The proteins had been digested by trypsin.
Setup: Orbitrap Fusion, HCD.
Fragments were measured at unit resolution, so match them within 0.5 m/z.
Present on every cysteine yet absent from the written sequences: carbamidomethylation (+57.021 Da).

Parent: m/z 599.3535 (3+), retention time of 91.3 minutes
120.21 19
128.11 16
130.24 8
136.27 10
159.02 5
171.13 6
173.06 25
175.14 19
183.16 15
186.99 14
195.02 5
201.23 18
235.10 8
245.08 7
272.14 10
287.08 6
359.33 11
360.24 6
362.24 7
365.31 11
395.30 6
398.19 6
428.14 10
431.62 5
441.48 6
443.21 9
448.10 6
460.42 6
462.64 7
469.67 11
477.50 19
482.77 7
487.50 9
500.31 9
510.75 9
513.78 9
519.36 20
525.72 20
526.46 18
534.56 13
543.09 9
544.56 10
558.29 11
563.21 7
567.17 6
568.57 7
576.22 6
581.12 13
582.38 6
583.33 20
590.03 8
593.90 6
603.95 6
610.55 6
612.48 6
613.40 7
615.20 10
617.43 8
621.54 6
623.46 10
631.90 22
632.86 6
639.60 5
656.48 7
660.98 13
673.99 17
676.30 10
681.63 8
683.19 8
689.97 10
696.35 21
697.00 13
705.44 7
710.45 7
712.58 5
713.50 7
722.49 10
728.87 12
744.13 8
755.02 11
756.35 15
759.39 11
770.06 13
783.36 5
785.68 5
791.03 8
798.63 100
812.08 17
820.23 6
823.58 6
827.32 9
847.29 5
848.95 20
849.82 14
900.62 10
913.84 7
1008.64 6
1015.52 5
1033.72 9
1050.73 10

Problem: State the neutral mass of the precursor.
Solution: 1795.039 Da, from (m/z − 1.00728) × 3.

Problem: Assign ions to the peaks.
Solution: 120.21 = F immonium, 175.14 = y1, 183.16 = b2-H2O, 201.23 = b2, 272.14 = y2, 477.50 = y8 2+, 582.38 = y10 2+, 631.90 = y11 2+, 656.48 = y5, 696.35 = y12 2+, 770.06 = y13 2+, 798.63 = y14 2+, 823.58 = y7-NH3, 848.95 = y15 2+, 1050.73 = y9

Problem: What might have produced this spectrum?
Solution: VTGFEVLPLALLDRPR
Probability correct: 0.99

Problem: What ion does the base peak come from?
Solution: mz=798.63; ion=y14 2+; description=the last 14 residues (GFEVLPLALLDRPR), charge 2+

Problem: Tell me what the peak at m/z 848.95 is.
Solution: mz=848.95; ion=y15 2+; description=the last 15 residues (TGFEVLPLALLDRPR), charge 2+

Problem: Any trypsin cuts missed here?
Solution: No missed sites.